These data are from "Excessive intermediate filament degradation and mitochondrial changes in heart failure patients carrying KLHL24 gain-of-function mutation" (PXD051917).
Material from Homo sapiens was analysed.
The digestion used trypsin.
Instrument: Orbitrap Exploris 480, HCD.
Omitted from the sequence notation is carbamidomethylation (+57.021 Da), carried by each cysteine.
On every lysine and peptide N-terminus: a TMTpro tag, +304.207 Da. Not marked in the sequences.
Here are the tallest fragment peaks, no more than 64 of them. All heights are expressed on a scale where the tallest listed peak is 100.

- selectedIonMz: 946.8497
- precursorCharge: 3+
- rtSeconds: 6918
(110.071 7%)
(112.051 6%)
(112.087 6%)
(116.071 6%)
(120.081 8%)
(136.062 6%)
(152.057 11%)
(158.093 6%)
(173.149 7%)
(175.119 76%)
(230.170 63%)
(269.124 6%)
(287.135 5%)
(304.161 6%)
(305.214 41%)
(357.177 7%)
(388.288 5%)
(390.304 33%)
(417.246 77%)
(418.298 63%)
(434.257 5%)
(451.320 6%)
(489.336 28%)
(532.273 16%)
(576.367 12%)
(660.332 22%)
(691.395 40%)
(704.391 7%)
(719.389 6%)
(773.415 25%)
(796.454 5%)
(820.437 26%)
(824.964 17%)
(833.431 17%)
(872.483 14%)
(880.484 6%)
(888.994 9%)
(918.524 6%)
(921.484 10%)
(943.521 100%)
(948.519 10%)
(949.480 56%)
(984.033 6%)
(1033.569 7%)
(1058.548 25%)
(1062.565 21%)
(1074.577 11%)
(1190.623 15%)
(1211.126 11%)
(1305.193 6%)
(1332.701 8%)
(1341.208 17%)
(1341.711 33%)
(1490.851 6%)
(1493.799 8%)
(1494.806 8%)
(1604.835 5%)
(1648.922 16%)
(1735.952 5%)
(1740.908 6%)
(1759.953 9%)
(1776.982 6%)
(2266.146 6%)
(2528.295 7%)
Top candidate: IASDEEIQGTKDAVIQDLER 99%
Modifications: only the fixed ones; Monoisotopic mass: 2837.5268 Da; Mass error: +0.2 ppm; Backbone bonds with an ion: 19 of 19; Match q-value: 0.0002; Precursor neutral mass: 2837.527 Da; Order taken from the database: none
Fragment assignments: 943.52 [y8], 417.25 [y3], 175.12 [y1], 418.30 [b1], 949.48 [b6], 305.21 [tag ion], 691.40 [b4], 390.30 [a1], 489.34 [b2], 820.44 [b5], 773.42 [y6], 1058.55 [y9], 660.33 [y5], 1062.57 [b7], 824.96 [y12^2+], 532.27 [y4], 1648.92 [y12], 1190.62 [b8], 872.48 [y7], 576.37 [b3], 1211.13 [y19^2+], 1074.58 [y16^2+], 948.52 [b12^2+], 921.48 [a6], 888.99 [y13^2+], 1759.95 [y13-NH3], 1033.57 [b14^2+], 357.18 [int IQD], 984.03 [b13^2+], 158.09 [y1-NH3], 304.16 [y2], 1490.85 [y10], 112.09 [imm(R-NH3)], 1776.98 [y13], 880.48 [y13-NH3^2+], 796.45 [y11^2+], 287.14 [y2-NH3]